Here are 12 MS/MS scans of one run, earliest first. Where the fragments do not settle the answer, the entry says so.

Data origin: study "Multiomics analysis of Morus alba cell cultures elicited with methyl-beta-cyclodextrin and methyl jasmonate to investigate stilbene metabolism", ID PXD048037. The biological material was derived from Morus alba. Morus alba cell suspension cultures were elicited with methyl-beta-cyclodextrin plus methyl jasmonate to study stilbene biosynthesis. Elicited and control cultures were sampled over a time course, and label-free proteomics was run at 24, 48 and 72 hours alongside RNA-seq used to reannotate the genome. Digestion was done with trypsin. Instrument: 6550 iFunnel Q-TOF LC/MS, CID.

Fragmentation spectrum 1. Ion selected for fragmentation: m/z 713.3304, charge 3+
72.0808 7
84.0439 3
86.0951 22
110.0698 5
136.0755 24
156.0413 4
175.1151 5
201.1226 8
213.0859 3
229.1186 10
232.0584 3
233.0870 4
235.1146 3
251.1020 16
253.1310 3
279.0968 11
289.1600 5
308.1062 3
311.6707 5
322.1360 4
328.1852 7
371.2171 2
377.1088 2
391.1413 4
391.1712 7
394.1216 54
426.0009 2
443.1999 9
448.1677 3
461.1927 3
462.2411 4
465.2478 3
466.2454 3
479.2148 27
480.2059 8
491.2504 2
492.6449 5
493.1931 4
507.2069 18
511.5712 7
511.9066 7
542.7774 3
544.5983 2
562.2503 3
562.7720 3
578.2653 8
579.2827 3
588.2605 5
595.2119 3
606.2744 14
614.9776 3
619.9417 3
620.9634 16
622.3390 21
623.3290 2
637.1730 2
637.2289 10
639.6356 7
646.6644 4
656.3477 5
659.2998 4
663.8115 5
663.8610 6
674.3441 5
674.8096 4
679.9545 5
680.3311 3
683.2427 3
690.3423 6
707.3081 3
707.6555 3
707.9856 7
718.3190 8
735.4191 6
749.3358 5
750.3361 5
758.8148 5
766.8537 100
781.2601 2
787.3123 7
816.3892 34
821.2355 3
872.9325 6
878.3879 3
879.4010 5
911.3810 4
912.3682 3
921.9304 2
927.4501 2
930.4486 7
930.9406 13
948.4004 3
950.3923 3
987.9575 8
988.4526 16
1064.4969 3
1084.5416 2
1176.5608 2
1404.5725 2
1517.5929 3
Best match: unidentified

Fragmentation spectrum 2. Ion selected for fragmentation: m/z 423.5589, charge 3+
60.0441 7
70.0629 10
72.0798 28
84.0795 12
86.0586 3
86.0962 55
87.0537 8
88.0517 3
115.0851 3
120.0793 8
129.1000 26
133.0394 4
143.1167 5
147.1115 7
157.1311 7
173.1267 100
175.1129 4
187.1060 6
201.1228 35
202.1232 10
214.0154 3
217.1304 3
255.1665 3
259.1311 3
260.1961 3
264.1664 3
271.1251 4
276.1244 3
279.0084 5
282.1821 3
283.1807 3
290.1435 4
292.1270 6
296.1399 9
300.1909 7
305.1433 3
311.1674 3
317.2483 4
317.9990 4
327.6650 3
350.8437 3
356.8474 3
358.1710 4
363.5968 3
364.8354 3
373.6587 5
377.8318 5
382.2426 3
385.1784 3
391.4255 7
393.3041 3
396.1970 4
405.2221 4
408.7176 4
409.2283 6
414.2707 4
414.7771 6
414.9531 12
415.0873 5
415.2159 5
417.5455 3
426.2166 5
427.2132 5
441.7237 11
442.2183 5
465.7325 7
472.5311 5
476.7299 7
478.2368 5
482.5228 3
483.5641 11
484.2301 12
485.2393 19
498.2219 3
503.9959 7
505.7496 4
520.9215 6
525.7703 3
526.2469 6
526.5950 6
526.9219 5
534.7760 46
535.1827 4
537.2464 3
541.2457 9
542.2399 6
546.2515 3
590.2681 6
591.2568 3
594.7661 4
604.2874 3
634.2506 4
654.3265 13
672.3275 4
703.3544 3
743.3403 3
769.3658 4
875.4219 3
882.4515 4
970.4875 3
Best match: SLVSLDLN[Deamidated]HNR
Reliability: 65%
Runners-up: SLVSLDLNHN[Deamidated]R (35%)
These differ only in where the modification sits.
Protein: Polygalacturonase inhibitor (L484_028058, W9SID6)
Identified fragments for the leading candidate: a(1) = 60.0441, immonium V = 72.0798, immonium L/I = 86.0962, immonium N = 87.0537, a(2) = 173.1267, int(VS) = 187.1060, b(2) = 201.1228, y(4)^2+ = 271.1251, b(3)-H2O = 282.1821, b(3) = 300.1909, y(5)^2+ = 327.6650, y(6)^2+ = 385.1784, int(VSLD) = 415.2159, y(3) = 426.2166, y(7)^2+ = 441.7237, y(8)-NH3^2+ = 476.7299, y(8)^2+ = 485.2393, y(9)-H2O^2+ = 525.7703, y(9)^2+ = 534.7760, y(4) = 541.2457, y(5) = 654.3265, y(6) = 769.3658, y(7) = 882.4515

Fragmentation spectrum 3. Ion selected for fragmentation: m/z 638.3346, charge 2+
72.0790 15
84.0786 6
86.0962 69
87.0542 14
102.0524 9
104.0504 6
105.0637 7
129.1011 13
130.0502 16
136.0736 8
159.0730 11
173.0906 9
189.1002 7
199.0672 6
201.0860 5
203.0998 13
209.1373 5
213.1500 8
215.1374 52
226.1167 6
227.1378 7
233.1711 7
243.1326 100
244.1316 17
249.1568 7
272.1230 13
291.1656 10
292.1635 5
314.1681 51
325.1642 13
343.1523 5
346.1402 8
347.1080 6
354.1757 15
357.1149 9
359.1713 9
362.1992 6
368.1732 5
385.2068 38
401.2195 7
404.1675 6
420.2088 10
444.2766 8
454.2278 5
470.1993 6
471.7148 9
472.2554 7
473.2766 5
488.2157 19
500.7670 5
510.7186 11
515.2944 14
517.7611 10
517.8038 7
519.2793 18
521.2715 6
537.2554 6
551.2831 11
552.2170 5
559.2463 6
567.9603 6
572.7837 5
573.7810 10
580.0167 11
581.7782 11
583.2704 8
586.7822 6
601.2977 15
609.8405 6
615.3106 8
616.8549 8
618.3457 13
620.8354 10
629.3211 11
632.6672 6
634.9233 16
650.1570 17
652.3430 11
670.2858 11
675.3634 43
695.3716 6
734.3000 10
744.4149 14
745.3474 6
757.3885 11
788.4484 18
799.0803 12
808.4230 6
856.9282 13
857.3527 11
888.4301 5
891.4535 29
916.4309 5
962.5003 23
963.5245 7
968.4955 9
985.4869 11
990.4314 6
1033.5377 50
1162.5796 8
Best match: LEAACIGVVESGK
Reliability: 99%
Theoretical neutral mass: 1274.6540 Da
Mass error: +0.5 ppm
Backbone bonds with an ion: 10 of 12
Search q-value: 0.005
Protein: Isocitrate dehydrogenase [NADP] (L484_007809, W9REQ0)
Identified fragments: immonium V = 72.0790, immonium L/I = 86.0962, y(1)-H2O = 129.1011, int(EA-CO) = 173.0906, int(EA) = 201.0860, a(2) = 215.1374, b(2) = 243.1326, int(EAA) = 272.1230, y(3) = 291.1656, b(3) = 314.1681, int(AACI) = 359.1713, b(4) = 385.2068, y(4) = 420.2088, b(5)-H2O = 470.1993, b(5) = 488.2157, y(5) = 519.2793, y(12)-H2O^2+ = 572.7837, b(6) = 601.2977, y(6) = 618.3457, p-H2O^2+ = 629.3211, y(7) = 675.3634, b(8) = 757.3885, y(8) = 788.4484, y(9) = 891.4535, y(10) = 962.5003, b(10) = 985.4869, y(11) = 1033.5377, y(12) = 1162.5796

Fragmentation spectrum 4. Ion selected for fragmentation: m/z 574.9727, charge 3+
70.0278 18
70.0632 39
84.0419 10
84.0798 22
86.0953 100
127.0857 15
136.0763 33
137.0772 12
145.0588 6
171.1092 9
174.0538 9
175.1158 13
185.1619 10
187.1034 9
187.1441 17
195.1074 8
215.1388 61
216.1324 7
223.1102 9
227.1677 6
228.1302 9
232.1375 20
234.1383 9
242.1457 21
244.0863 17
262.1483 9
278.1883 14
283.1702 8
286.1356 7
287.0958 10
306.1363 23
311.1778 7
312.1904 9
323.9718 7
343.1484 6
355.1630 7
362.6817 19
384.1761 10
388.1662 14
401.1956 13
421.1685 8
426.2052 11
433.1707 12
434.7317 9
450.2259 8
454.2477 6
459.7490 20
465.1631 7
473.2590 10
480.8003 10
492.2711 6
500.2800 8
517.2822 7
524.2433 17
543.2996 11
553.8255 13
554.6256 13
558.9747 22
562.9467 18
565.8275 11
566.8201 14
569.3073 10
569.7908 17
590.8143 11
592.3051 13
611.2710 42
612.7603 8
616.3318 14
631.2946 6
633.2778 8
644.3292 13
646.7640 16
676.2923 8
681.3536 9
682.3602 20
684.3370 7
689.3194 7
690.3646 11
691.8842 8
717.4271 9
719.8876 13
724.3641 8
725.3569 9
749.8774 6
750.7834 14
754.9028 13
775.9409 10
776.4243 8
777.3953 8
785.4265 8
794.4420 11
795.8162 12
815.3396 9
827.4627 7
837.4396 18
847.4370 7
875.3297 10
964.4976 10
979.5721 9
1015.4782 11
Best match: unknown

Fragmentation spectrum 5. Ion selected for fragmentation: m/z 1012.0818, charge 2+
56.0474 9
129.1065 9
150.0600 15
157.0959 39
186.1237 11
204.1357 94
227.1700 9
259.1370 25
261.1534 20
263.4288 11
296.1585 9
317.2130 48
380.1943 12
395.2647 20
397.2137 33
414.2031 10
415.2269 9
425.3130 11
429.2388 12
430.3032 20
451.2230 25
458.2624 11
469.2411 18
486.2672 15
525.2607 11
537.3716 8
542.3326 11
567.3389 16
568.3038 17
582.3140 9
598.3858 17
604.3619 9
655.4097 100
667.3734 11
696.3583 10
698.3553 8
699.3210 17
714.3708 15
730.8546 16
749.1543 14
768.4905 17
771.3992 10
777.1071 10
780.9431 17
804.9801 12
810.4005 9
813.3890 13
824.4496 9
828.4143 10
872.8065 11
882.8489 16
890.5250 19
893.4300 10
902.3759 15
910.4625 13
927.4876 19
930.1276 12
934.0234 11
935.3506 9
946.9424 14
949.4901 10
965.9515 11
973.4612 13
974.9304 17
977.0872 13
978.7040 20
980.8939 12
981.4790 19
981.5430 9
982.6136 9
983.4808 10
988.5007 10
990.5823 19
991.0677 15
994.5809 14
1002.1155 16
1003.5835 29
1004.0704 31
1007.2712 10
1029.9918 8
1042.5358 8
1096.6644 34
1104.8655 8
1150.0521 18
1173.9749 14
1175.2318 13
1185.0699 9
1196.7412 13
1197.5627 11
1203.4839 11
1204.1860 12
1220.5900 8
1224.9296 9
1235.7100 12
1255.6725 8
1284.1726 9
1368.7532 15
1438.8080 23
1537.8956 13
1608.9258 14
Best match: GVSK[Carbamyl]AVENVNTIIGPALIGK
Reliability: 85%
Runners-up: other (15%)
Theoretical neutral mass: 2022.1473 Da
Mass error: +0.8 ppm
Backbone bonds with an ion: 15 of 19
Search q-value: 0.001
Protein: phosphopyruvate hydratase (L484_003561, W9RDF9)
Identified fragments: b(2) = 157.0959, y(2)-H2O = 186.1237, y(2) = 204.1357, int(SK[Carbamyl]) = 259.1370, y(3) = 317.2130, int(PALI) = 395.2647, b(4)-H2O = 397.2137, b(4) = 415.2269, y(4) = 430.3032, b(5)-NH3 = 469.2411, b(5) = 486.2672, b(6)-NH3 = 568.3038, y(6) = 598.3858, y(7) = 655.4097, b(7)-H2O = 696.3583, b(7) = 714.3708, y(8) = 768.4905, y(16)^2+ = 804.9801, b(8)-H2O = 810.4005, b(8) = 828.4143, y(17)^2+ = 890.5250, b(9)-NH3 = 910.4625, b(9) = 927.4876, y(18)^2+ = 934.0234, y(10) = 982.6136, p-NH3^2+ = 1003.5835, y(11) = 1096.6644, b(12) = 1255.6725, b(13) = 1368.7532, y(14) = 1438.8080, y(15) = 1537.8956, y(16) = 1608.9258

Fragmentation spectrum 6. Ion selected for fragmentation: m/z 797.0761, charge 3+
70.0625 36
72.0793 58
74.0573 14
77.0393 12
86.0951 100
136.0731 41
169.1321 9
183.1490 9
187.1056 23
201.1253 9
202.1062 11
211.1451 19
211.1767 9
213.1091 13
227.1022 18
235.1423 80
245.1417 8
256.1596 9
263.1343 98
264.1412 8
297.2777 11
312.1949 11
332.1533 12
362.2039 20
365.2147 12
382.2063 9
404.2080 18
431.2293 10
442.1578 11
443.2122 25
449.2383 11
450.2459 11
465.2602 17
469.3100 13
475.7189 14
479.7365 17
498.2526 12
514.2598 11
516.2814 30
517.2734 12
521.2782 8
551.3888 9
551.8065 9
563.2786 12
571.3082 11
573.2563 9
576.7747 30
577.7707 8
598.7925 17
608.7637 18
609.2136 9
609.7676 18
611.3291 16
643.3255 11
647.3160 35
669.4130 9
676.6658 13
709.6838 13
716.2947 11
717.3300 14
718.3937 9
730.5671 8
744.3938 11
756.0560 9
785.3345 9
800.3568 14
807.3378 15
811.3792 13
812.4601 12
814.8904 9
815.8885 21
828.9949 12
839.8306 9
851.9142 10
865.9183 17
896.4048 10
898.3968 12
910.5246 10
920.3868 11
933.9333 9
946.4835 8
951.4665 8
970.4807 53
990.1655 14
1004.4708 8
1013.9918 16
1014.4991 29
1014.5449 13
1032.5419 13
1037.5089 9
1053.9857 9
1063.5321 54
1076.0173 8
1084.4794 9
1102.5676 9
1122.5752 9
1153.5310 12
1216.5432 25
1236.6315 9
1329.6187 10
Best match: YVVSPITGELIPISEMSEHMR picked at isotope +1
Reliability: 90%
Theoretical neutral mass: 2387.1865 Da
Backbone bonds with an ion: 8 of 20
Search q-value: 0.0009
Protein: Putative splicing factor 3A subunit 1 (L484_014978, W9SAG2)
Identified fragments: immonium P = 70.0625, immonium V = 72.0793, immonium L/I = 86.0951, immonium Y = 136.0731, a(2) = 235.1423, b(2) = 263.1343, b(3) = 362.2039, b(4)-H2O = 431.2293, y(3) = 443.2122, b(4) = 449.2383, int(PITGE) = 498.2526, y(14)^2+ = 814.8904, b(9) = 946.4835, y(17)^2+ = 970.4807, y(18)^2+ = 1013.9918, y(18)^2+ isotope = 1014.4991, y(19)^2+ = 1063.5321, y(10) = 1216.5432, y(11) = 1329.6187

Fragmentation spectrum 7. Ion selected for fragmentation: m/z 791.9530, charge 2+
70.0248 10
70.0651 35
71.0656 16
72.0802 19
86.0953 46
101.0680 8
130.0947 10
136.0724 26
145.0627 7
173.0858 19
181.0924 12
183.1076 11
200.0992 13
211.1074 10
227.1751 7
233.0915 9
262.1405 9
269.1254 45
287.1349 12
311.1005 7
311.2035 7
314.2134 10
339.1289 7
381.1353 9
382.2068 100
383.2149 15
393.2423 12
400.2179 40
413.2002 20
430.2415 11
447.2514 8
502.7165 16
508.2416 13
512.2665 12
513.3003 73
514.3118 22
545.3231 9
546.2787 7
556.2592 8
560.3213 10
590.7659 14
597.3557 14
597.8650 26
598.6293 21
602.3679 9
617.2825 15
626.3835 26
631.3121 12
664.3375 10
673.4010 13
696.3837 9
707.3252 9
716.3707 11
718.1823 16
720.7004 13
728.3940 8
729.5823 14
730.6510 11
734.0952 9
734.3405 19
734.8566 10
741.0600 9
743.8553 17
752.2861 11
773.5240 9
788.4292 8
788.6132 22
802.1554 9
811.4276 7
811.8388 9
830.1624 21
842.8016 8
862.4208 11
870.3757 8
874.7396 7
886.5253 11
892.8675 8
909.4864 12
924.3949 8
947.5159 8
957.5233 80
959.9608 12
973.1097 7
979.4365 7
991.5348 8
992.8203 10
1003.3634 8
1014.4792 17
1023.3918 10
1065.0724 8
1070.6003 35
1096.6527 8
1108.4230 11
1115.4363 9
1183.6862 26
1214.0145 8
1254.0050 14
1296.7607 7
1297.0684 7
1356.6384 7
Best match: [Carbamyl]-GVSILLPTDVVIADK
Reliability: 85%
Runners-up: other (15%)
Theoretical neutral mass: 1581.8978 Da
Mass error: -4.0 ppm
Backbone bonds with an ion: 7 of 14
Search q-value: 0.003
Protein: Phosphoglycerate kinase (L484_003013, W9QWX1)
Identified fragments: immonium P = 70.0651, immonium V = 72.0802, immonium L/I = 86.0953, b(2) = 200.0992, y(2) = 262.1405, b(3)-H2O = 269.1254, b(3) = 287.1349, b(4)-H2O = 382.2068, b(4) = 400.2179, int(PTDV) = 413.2002, int(PTDVV) = 512.2665, b(5) = 513.3003, y(5) = 545.3231, b(6) = 626.3835, y(9) = 957.5233, y(10) = 1070.6003, y(11) = 1183.6862, y(12) = 1296.7607

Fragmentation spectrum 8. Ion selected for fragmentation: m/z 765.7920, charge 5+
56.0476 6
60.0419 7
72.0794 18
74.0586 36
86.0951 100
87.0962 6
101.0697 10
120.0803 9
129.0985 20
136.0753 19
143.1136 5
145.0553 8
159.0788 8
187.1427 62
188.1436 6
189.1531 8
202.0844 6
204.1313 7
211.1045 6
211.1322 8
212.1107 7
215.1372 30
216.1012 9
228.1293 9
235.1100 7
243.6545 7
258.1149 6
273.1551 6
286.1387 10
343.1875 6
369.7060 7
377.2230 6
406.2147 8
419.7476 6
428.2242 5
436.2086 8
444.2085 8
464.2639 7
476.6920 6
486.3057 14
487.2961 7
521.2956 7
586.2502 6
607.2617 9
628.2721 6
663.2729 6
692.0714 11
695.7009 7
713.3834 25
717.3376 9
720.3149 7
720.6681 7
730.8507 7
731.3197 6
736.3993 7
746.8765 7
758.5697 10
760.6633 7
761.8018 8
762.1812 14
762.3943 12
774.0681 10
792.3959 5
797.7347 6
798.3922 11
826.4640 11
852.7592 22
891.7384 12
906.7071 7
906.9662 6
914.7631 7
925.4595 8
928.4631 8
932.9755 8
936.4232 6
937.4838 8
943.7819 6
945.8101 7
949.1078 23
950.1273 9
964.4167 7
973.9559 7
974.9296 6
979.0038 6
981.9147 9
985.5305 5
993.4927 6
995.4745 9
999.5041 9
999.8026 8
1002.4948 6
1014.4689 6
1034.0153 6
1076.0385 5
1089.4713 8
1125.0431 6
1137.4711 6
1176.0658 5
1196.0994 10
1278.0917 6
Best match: KIGEGDLLTGGDLYAAVFENSLMQHHVVLPPDAMGK picked at isotope +2
Reliability: 40%
Runners-up: other (60%)
Identified fragments: immonium V = 72.0794, y(1)^2+ = 74.0586, immonium L/I = 86.0951, immonium Q = 101.0697, immonium F = 120.0803, immonium Y = 136.0753, y(2) = 204.1313, int(GDL) = 286.1387, y(4) = 406.2147, int(ENSL) = 444.2085, b(9)^2+ = 464.2639, b(7) = 713.3834, p-H2O^5+ = 761.8018, y(21)^3+ = 774.0681, y(22)^3+ = 797.7347, b(8) = 826.4640, y(17)-H2O^2+ = 928.4631, y(17)^2+ = 937.4838, y(18)-NH3^2+ = 993.4927, b(21)^2+ = 1076.0385, y(20)^2+ = 1125.0431, y(22)^2+ = 1196.0994

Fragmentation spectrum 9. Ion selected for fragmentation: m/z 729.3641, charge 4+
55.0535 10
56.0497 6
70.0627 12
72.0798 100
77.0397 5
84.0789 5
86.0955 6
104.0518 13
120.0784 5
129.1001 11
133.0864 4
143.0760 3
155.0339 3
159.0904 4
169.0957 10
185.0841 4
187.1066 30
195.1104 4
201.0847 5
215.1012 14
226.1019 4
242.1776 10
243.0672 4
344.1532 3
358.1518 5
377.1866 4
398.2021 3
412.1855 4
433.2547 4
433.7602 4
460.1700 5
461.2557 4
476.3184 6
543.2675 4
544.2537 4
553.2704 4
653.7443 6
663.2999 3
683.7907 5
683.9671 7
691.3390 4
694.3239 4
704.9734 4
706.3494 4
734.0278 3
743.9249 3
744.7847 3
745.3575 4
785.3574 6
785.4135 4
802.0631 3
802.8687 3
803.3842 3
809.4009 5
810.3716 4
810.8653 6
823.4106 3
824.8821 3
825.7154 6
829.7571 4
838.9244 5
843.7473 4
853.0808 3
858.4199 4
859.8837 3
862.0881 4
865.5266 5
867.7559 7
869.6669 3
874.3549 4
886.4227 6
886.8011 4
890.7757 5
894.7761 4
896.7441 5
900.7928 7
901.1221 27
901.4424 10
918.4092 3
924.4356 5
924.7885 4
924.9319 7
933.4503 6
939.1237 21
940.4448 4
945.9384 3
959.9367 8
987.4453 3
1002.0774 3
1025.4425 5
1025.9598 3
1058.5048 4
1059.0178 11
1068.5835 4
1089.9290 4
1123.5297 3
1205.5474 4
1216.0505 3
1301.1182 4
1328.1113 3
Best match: VDVDELKPVAAEWEVEAMPTFLFLK with a potassium ion in place of a proton (+37.956 Da); the site is not settled
Reliability: 30%
Runners-up: other (70%)
Identified fragments: immonium P = 70.0627, immonium V = 72.0798, immonium K-NH3 = 84.0789, immonium L/I = 86.0955, immonium M = 104.0518, immonium F = 120.0784, y(1)-H2O = 129.1001, immonium W = 159.0904, a(2) = 187.1066, int(AE) = 201.0847, b(2) = 215.1012, y(7)^2+ = 433.2547, y(7)^2+ isotope = 433.7602, b(14)^2+ = 810.3716, y(13)^2+ = 824.8821, b(15)^2+ = 859.8837, y(7) = 865.5266, y(22)^3+ = 867.7559, y(23)^3+ = 900.7928, b(16)^2+ = 924.4356, y(15)^2+ = 924.9319, y(24)^3+ = 939.1237, b(17)^2+ = 959.9367, b(18)^2+ = 1025.4425, y(18)^2+ = 1058.5048, y(22)^2+ = 1301.1182, b(23)^2+ = 1328.1113

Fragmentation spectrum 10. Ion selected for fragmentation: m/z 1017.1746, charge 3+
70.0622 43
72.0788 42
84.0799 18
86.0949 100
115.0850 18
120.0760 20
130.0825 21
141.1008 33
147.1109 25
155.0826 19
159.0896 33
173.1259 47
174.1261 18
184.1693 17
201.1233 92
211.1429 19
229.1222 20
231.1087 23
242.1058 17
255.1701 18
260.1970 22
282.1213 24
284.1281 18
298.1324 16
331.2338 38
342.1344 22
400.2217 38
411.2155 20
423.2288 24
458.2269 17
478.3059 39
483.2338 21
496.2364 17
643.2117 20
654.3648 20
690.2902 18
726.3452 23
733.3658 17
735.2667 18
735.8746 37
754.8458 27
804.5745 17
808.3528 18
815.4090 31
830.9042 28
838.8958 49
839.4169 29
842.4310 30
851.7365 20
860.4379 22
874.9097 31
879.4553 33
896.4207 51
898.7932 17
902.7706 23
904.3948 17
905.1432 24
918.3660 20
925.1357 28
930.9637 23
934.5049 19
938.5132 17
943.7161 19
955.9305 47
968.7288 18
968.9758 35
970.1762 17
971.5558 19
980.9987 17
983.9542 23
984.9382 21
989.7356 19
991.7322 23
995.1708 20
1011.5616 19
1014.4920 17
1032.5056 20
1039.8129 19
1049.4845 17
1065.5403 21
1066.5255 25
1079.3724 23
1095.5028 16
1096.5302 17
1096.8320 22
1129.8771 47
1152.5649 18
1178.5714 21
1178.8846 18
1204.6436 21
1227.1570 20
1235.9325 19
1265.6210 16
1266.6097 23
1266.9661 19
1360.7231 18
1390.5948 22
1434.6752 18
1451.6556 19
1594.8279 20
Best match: TVVMQSTIGDLIDPAGWAEWDKDFALK[Carbamyl]
Reliability: 45%
Runners-up: TVVMQSTIGDLIDPAGWAEWDK[Carbamyl]DFALK (45%)
These differ only in where the modification sits.
Protein: Pectinesterase (L484_012896, W9S4J9)
Identified fragments for the leading candidate: immonium P = 70.0622, immonium V = 72.0788, immonium K-NH3 = 84.0799, immonium L/I = 86.0949, immonium W = 159.0896, a(2) = 173.1259, b(2) = 201.1233, int(PAGWA) = 483.2338, y(11)^2+ = 726.3452, y(14)^2+ = 838.8958, b(8)-H2O = 842.4310, b(8) = 860.4379, y(7) = 879.4553, y(15)^2+ = 896.4207, b(10)-H2O = 1014.4920, b(10) = 1032.5056, y(8) = 1065.5403, y(10) = 1265.6210, y(11)-NH3 = 1434.6752

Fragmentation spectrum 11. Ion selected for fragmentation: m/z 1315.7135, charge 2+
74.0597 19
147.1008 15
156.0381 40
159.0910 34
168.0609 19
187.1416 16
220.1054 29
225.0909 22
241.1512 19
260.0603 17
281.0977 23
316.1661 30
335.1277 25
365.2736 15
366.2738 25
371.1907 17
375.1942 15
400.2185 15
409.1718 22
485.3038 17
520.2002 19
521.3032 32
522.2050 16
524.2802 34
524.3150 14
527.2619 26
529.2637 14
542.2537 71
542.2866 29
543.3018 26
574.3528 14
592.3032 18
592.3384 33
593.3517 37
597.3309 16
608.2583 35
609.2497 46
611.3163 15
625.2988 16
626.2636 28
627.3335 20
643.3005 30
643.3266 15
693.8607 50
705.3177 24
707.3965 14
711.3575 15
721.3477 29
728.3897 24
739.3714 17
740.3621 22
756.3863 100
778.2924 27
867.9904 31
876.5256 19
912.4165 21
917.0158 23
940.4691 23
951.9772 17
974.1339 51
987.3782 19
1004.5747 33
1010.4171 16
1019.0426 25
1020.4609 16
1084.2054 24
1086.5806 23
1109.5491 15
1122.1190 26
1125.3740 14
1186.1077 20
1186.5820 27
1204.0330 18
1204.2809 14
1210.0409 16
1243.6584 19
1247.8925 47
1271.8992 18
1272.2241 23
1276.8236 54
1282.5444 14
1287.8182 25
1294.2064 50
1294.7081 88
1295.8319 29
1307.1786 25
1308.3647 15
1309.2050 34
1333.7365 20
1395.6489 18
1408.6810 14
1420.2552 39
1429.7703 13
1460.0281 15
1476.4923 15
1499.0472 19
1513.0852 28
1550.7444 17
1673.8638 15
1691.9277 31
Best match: TLANENLPSPFLTLDQLK[Carbamyl]ANFLK
Reliability: 70%
Runners-up: TLANENLPSPFLTLDQLKANFLK[Carbamyl] (15%)
These differ only in where the modification sits.
Protein: Peroxidase (L484_018475, W9SE23)
Identified fragments for the leading candidate: a(1) = 74.0597, a(2) = 187.1416, b(4) = 400.2185, y(4) = 521.3032, b(5) = 529.2637, y(5) = 592.3384, b(6)-H2O = 625.2988, b(6)-NH3 = 626.2636, b(6) = 643.3005, a(7) = 728.3897, b(7)-NH3 = 739.3714, b(7) = 756.3863, y(7) = 876.5256, b(9) = 940.4691, y(8) = 1004.5747, b(21)^2+ = 1186.1077, p-NH3^2+ = 1307.1786, y(11) = 1333.7365, y(12)-NH3 = 1429.7703

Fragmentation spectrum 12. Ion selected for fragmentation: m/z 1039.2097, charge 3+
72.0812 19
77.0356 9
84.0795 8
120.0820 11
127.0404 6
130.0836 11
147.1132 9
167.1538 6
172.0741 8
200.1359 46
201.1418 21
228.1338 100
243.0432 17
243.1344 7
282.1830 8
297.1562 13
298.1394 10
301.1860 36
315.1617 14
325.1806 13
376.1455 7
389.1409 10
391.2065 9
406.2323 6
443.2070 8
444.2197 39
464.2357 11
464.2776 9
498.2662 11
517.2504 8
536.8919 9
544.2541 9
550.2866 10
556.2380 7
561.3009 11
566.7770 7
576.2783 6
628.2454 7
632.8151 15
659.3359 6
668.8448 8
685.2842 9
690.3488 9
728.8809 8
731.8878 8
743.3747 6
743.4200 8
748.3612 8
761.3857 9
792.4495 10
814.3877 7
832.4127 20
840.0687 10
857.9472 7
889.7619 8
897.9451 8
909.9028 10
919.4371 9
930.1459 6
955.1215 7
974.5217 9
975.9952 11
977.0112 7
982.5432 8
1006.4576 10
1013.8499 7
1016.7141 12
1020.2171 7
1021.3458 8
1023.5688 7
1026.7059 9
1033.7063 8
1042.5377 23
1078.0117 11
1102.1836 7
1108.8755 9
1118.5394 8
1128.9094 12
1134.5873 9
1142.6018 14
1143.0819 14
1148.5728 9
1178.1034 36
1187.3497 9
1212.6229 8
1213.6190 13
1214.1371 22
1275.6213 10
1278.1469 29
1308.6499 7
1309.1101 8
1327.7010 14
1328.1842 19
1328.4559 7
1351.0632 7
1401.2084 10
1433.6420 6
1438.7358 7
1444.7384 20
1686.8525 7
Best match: NLSFVEAASLPLALETAYGGLELAQFSPGK and a sodium ion in place of a proton (+21.982 Da), position not fixed by the fragments
Reliability: 40%
Runners-up: other (60%)
Identified fragments: immonium V = 72.0812, immonium K-NH3 = 84.0795, immonium F = 120.0820, y(1) = 147.1132, a(2) = 200.1359, b(2) = 228.1338, int(LE) = 243.1344, b(3)-H2O = 297.1562, b(3)-NH3 = 298.1394, y(3) = 301.1860, b(3) = 315.1617, b(4)-H2O = 444.2197, b(5) = 561.3009, y(11)-NH3^2+ = 576.2783, b(6) = 690.3488, b(7)-H2O = 743.3747, b(7) = 761.3857, b(8) = 832.4127, b(9) = 919.4371, y(20)^2+ = 1042.5377, y(22)^2+ = 1142.6018, y(23)^2+ = 1178.1034, y(24)^2+ = 1213.6190, y(25)^2+ = 1278.1469, y(26)^2+ = 1327.7010, y(27)^2+ = 1401.2084, y(28)^2+ = 1444.7384